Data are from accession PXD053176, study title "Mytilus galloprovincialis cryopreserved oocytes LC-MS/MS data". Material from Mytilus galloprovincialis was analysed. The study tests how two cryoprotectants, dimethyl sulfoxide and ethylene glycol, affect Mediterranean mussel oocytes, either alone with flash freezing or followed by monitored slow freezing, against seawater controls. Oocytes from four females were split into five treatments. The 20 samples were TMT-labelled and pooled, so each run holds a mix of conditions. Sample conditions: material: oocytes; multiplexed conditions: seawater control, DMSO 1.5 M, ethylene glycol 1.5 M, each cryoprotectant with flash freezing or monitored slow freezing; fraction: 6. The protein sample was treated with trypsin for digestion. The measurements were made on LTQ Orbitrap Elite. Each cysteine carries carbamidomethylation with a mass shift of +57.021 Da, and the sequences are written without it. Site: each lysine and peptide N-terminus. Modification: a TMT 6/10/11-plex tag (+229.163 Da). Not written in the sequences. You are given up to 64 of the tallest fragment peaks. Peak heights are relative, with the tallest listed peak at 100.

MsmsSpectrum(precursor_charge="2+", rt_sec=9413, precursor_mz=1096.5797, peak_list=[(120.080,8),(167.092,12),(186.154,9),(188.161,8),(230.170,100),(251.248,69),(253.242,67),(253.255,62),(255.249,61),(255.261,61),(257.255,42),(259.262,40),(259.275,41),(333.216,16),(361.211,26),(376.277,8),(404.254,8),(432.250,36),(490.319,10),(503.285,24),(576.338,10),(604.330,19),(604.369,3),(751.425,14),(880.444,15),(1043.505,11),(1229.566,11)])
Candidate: MAATFEYEGVIFNNK
Est. probability: 99%
Modifications: only the fixed ones
Chemical formula: C95[13C]8H156N20[15N]2O28S
Calculated monoisotopic mass: 2191.1389 Da
Precursor mass error: +2.7 ppm
Intensity explained: 40%
Bond coverage: 11 of 14
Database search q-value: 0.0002
Protein's organism: Mytilus galloprovincialis
Neutral mass: 2191.145 Da
Residues whose order the peaks leave open: F5-E6, E8-G9, V10-I11
Annotated peaks: immonium F 120.080 | tag ion 230.170 | a1+ 333.216 | b1+ 361.211 | y1+ 376.277 | a2+ 404.254 | b2+ 432.250 | y2+ 490.319 | b3+ 503.285 | a4+ 576.338 | b4+ 604.330 | y3+ 604.369 | y4+ 751.425 | b6+ 880.444 | b7+ 1043.505 | b9+ 1229.566